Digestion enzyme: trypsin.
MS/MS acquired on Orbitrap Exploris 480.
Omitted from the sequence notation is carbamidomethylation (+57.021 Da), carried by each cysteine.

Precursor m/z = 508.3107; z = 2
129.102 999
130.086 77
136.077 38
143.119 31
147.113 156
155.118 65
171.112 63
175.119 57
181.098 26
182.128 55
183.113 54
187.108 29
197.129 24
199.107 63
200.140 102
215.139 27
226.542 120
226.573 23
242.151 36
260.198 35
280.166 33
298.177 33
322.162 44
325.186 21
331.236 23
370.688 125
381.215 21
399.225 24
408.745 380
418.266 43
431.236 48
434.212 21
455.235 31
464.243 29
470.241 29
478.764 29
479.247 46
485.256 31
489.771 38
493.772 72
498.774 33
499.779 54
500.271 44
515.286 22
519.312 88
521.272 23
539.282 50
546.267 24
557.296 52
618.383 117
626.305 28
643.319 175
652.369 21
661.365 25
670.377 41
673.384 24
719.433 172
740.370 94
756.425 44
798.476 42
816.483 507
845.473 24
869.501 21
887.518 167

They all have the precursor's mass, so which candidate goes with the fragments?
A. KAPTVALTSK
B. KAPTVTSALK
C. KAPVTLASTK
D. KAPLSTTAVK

The peptide is KAPTVTSALK (B).

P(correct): 99%
Matched peaks: y(1)-H2O+ (129.102), y(8)+ (816.483), y(8)++ (408.745), y(7)+ (719.433), y(9)+ (887.518), y(1)+ (147.113), y(6)+ (618.383), b(2)+ (200.140), y(5)+ (519.312), y(1)-NH3+ (130.086), PT internal (199.107), PT-CO internal (171.112), b(2)-H2O+ (182.128), b(2)-NH3+ (183.113), PTVTSA internal (557.296), b(8)+ (756.425), y(4)+ (418.266), y(8)-H2O+ (798.476), y(2)+ (260.198), PTV internal (298.177), b(3)-NH3+ (280.166), PT-H2O internal (181.098), PTVT internal (399.225), y(3)+ (331.236), b(4)-NH3+ (381.215), b(9)+ (869.501)